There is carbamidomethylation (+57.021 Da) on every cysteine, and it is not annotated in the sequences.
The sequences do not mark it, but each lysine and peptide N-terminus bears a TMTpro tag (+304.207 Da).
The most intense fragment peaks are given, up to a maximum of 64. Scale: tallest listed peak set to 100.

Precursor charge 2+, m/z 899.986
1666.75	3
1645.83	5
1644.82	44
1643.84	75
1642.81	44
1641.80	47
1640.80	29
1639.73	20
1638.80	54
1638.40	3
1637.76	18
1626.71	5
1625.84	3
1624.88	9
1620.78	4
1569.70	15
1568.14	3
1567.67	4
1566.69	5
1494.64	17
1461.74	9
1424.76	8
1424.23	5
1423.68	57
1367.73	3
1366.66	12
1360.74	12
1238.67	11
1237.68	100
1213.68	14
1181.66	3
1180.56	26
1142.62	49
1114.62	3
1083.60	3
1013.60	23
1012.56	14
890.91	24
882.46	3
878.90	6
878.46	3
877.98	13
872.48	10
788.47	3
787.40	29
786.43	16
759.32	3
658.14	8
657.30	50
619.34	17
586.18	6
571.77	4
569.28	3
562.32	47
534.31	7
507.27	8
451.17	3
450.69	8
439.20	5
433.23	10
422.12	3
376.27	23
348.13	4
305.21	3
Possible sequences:
#1 AGEGPALIEAFTYR (0.99)
Modifications: only the fixed ones | Elemental formula: C76[13C]7H128N18[15N]2O24 | Theoretical neutral mass: 1797.9586 Da | Bond coverage: 12 of 13 | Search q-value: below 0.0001 | Observed mass: 1797.957 Da
Ion assignments:
y3 439.20
y4 586.18
y5 657.30
y6 786.43
y8 1012.56
y8^2+ 507.27
y9 1083.60
y10 1180.56
y11 1237.68
y12 1366.66
y13 1423.68
b1 376.27
b2 433.23
b3 562.32
b4 619.34
b6 787.40
b8 1013.60
b9 1142.62
b10 1213.68
b11 1360.74
b12 1461.74
b13 1624.88
y3-17 422.12
y4-17 569.28
a1 348.13
a3 534.31
a6 759.32
a7 872.48
a9 1114.62
precursor-18^2+ 890.91
y5 13C 658.14
b6 13C 788.47
y10 13C 1181.66
y11 13C 1238.67
y12 13C 1367.73
b13 13C 1625.84

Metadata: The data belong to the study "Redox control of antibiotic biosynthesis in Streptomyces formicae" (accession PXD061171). This one is from Streptomyces formicae. Experimental condition: material: whole-cell biomass; medium: SFM agar; time: 5 days growth. The proteins underwent trypsin digestion. Acquisition details: instrument Orbitrap Eclipse, fragmentation CID. Fragments were measured at unit resolution, so match them within 0.5 m/z.